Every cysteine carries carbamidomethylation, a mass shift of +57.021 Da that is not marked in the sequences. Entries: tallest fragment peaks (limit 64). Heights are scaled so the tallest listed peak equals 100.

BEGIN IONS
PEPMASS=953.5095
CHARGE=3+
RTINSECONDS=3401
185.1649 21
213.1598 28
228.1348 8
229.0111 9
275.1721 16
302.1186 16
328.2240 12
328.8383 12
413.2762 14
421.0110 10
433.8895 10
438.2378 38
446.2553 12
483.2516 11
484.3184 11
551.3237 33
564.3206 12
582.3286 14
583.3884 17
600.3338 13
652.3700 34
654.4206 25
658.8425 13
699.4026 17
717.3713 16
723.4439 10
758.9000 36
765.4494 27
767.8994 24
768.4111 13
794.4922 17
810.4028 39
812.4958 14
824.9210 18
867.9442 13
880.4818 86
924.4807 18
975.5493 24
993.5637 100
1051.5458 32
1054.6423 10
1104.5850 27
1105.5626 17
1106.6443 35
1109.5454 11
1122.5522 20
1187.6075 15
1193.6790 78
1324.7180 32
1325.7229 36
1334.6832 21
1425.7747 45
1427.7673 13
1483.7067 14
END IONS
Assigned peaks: 185.1649 [a2+], 213.1598 [b2+], 275.1721 [y2+], 328.2240 [internal LTL], 413.2762 [b4+], 438.2378 [y3+], 551.3237 [y4+], 583.3884 [b6+], 652.3700 [y5+], 654.4206 [b7+], 723.4439 [b8-H2O+], 765.4494 [y6+], 794.4922 [b9-H2O+], 812.4958 [b9+], 880.4818 [y7+], 975.5493 [b10+], 993.5637 [y8+], 1104.5850 [b11+], 1106.6443 [y9+], 1193.6790 [y10+], 1324.7180 [y11+], 1325.7229 [y11+ M+1], 1334.6832 [b13+], 1425.7747 [y12+]
Top candidate: IVVTGLASAYETEVTMSLLDLTLYQK
Posterior probability: 99%
Elemental formula: C129H212N28O42S | Calculated monoisotopic mass: 2857.5035 Da | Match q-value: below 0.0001 | Protein match: Putative alcohol dehydrogenase D (adhD, A0A0D8FUA1) | Position in protein: 281-306 | Organism: Ferrimicrobium acidiphilum | Measured neutral mass: 2857.507 Da
Likely also present: NIATTVVPDAFFVGEFVGAIGSGYIADK/3 at m/z 953.49, with 228.1348 [b2+], 600.3338 [b6+], 699.4026 [b7+], 810.4028 [y8+], 1051.5458 [y11+]

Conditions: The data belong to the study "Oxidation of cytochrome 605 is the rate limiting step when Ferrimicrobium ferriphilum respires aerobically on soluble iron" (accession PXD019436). The biological source of the sample is Ferrimicrobium acidiphilum DSM 19497. Conditions of this sample: strain: DSM 19497; material: cells. Enzymatic digestion was performed using trypsin. The instrument was Orbitrap Fusion, and the fragmentation method was HCD.